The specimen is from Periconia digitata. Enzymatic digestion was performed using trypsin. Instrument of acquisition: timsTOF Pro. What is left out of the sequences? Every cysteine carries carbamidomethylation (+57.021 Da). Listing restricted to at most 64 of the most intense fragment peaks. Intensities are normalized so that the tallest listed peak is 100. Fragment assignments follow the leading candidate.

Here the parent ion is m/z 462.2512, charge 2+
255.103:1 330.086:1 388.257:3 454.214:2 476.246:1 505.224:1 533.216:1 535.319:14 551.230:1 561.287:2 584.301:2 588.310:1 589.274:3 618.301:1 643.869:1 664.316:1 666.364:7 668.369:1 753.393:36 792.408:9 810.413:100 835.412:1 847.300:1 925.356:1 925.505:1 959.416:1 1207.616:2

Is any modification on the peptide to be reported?
No.

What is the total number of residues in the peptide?
9 residues long.

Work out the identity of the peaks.
ion	m/z
y4	388.257
y5	535.319
b7	664.316
y6	666.364
y7	753.393
y8-18	792.408
y8	810.413

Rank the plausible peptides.
IGSMFGALK, very strong, 99%